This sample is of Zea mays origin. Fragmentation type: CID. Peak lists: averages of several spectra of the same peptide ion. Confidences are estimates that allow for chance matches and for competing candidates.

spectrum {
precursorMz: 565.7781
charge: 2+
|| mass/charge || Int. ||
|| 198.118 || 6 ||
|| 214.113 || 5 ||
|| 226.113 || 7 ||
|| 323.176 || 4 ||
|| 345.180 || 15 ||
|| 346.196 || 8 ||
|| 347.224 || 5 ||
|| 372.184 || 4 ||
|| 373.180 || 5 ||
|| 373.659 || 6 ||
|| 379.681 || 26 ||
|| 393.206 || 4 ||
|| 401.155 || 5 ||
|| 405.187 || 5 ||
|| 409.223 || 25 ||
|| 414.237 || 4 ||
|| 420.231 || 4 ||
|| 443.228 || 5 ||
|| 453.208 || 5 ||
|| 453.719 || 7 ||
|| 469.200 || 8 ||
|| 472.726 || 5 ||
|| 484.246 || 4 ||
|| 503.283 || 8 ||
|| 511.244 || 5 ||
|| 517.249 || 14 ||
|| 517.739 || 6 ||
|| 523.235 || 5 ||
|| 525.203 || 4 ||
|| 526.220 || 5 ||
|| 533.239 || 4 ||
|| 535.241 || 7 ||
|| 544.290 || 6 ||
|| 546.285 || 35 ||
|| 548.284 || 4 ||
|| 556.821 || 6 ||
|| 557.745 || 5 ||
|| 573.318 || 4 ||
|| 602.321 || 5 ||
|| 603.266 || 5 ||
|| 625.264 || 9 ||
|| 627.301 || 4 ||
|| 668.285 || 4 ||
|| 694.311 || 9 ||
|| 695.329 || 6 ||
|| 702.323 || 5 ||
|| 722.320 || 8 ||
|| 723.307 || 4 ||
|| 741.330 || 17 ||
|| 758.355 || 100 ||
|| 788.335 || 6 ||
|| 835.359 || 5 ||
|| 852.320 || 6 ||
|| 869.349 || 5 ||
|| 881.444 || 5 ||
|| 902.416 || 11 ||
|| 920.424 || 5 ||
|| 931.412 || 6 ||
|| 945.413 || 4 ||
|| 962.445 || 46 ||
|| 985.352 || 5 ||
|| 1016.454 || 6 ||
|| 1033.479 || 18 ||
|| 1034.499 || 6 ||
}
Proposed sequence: PAGFPDHPHR - 0.99
Mods: none
Formula: C51H71N17O13
Monoisotopic mass: 1129.5417 Da
Intensity explained: 57%
Peak identities: 198.118 [a(3)], 226.113 [b(3)], 373.180 [b(4)], 379.681 [y(6)^2], 409.223 [y(3)], 453.208 [y(7)^2], 472.726 [y(8)-H2O^2], 517.249 [y(9)^2], 546.285 [y(4)], 694.311 [a(7)], 722.320 [b(7)], 741.330 [y(6)-NH3], 758.355 [y(6)], 945.413 [y(8)-NH3], 962.445 [y(8)], 1016.454 [y(9)-NH3], 1033.479 [y(9)], 1034.499 [y(9) isotope]